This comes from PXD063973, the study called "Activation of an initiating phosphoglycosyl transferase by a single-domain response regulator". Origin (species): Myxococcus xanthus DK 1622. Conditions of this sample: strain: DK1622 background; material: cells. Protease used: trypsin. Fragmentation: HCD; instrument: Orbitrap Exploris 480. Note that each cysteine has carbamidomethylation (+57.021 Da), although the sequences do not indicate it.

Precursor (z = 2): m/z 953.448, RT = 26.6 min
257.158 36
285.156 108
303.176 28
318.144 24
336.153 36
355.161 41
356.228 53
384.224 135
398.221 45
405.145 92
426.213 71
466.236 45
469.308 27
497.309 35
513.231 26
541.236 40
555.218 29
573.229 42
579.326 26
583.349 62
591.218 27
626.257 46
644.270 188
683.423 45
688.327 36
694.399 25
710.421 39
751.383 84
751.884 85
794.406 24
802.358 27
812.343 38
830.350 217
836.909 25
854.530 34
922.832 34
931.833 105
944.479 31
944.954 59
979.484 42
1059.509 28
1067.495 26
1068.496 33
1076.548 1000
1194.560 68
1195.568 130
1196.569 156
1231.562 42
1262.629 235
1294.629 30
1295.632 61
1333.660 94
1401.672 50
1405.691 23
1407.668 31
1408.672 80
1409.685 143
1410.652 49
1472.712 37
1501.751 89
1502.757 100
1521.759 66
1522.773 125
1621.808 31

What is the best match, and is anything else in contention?
TGMDPAAWPGQNTLYQR (almost certain, 99%)

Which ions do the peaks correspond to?
303.176 [y2]; 466.236 [y3]; 579.326 [y4]; 794.406 [y6]; 979.484 [y8]; 1076.548 [y9]; 1262.629 [y10]; 1333.660 [y11]; 1501.751 [y13]; 751.383 [y13^2+]; 405.145 [b4]; 573.229 [b6]; 644.270 [b7]; 830.350 [b8]; 1059.509 [y9-NH3]; 555.218 [b6-H2O]; 626.257 [b7-H2O]; 812.343 [b8-H2O]; 802.358 [a8]; 944.954 [prec-NH3^2+]; 355.161 [int DPAA]; 426.213 [int PAAW]; 751.884 [y13^2+ 13C]; 1502.757 [y13 13C]

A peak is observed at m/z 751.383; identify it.
The m/z 751.383 peak is y13^2+, meaning the last 13 residues (PAAWPGQNTLYQR), charge 2+.